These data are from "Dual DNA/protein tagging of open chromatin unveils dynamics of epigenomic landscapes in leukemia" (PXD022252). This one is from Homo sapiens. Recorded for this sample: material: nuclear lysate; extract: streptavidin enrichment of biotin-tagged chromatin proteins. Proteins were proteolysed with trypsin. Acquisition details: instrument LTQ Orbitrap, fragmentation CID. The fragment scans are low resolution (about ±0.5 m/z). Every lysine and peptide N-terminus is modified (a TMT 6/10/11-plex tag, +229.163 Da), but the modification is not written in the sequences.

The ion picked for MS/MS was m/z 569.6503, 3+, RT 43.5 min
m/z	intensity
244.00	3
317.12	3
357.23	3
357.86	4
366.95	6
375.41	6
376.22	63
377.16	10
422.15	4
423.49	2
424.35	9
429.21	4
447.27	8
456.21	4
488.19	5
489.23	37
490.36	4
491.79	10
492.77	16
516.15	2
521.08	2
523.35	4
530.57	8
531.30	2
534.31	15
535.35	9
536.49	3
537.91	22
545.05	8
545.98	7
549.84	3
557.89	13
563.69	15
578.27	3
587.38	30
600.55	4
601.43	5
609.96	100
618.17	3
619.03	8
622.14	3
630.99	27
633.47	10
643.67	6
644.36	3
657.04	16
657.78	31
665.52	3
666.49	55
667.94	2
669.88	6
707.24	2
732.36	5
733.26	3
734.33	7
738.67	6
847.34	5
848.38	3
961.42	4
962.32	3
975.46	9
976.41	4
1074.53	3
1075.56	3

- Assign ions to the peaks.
  m/z 609.96: b8++
m/z 376.22: y1
m/z 666.49: b9++
m/z 489.23: y2
m/z 563.69: parent-H2O+++
m/z 975.46: b6
m/z 424.35: b5++
m/z 734.33: b4
m/z 847.34: b5
m/z 488.19: b6++
m/z 732.36: y4
m/z 976.41: b6 isotope
m/z 848.38: b5 isotope

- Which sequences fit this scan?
    M[Oxidation]IEDLQNELK: confident, 99%

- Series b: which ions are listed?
  b4, b5, b6, b8 and b9.

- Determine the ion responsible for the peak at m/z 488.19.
  m/z 488.19 is assigned as b6++, that is, the first 6 residues (MIEDLQ), charge 2+.

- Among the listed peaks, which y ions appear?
  y1, y2 and y4.